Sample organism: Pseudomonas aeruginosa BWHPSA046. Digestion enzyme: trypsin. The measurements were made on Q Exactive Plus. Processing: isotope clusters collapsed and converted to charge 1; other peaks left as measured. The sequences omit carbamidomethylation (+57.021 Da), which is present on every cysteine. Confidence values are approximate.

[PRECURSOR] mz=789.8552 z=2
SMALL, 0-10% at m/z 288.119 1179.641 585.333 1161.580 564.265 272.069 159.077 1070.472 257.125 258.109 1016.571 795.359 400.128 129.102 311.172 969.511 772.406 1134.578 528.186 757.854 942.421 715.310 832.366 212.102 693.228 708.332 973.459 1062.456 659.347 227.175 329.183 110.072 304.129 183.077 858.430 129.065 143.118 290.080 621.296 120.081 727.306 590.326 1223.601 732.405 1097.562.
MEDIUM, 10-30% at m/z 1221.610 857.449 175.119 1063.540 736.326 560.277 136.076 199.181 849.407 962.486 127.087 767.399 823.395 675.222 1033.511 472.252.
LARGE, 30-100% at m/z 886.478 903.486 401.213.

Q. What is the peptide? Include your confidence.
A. ECQQM[Oxidation]PGFLAPER
ID confidence: 0.99

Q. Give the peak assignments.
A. y(8) 886.478, y(3) 401.213, y(1) 175.119, b(5)-H2O 675.222, y(9) 1033.511, y(4) 472.252, y(5) 585.333, y(10) 1161.580, b(2)-H2O 272.069, b(3)-H2O 400.128, y(9)-CH4SO 969.511, y(7)-NH3 772.406, b(4)-H2O 528.186, parent-CH4SO++ 757.854, b(5) 693.228, b(2) 290.080, Imm-F 120.081, y(6) 732.405

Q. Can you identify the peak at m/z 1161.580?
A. You are looking at y(10) at m/z 1161.580, which corresponds to the last 10 residues (QMPGFLAPER), charge 1+.

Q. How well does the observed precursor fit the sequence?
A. Calc. m/z 789.8556, error -0.5 ppm.

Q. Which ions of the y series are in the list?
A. y1, y3, y4, y5, y6, y8, y9 and y10.

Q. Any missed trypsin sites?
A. No.